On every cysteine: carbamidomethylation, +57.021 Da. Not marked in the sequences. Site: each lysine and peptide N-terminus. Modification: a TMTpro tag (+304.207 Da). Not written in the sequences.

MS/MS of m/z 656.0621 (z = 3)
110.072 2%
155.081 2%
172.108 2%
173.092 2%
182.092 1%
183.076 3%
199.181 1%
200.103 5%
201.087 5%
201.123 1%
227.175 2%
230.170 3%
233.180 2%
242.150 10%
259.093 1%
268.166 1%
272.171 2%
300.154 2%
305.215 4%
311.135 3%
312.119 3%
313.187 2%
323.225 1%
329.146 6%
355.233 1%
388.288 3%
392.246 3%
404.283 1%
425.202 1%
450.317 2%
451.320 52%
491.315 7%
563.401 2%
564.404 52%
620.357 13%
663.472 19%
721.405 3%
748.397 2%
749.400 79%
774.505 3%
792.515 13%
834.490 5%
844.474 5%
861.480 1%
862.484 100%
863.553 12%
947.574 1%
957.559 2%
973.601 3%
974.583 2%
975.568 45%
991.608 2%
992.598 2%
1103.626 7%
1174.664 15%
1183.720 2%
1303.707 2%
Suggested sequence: SVEELLQAEVLK (0.99)
PTMs: only the fixed ones | Molecular formula: C76[13C]14H154N16[15N]4O27 | Monoisotopic mass: 1965.1643 Da | Share of listed intensity explained: 94% | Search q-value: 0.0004 | Organism: Python bivittatus
Annotation: b5 at 862.484 | b4 at 749.400 | y2 at 564.404 | y1 at 451.320 | b6 at 975.568 | y3 at 663.472 | b8 at 1174.664 | b3 at 620.357 | y4 at 792.515 | y5 at 863.553 | int(LQ) at 242.150 | b7 at 1103.626 | b2 at 491.315 | int(QAE) at 329.146 | b5-H2O at 844.474 | int(AE) at 201.087 | a5 at 834.490 | int(QA) at 200.103 | tag ion at 305.215 | b1 at 392.246 | int(QAE-H2O) at 311.135 | y4-H2O at 774.505 | int(AE-H2O) at 183.076 | y6-H2O at 973.601 | a4 at 721.405 | y6 at 991.608 | int(AEV) at 300.154 | y6-NH3 at 974.583 | int(QA-CO) at 172.108 | b6-H2O at 957.559 | int(LQA) at 313.187 | int(LL) at 227.175 | int(AE-CO) at 173.092 | b9 at 1303.707 | int(LL-CO) at 199.181 | a6 at 947.574 | int(EE) at 259.093 | int(LLQ) at 355.233

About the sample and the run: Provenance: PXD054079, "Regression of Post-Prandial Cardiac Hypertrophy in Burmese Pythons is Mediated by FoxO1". The sample is from Python bivittatus. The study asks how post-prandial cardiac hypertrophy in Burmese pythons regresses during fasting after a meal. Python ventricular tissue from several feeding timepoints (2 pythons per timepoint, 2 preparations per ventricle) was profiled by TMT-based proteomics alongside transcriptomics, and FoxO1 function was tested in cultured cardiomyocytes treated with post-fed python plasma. Conditions of this sample: material: heart ventricle tissue; mixed: pooled feeding timepoints (TMT multiplex). Protein cleavage by trypsin. MS instrument: Q Exactive HF-X. The software merged each recognised isotope cluster into one peak at charge 1.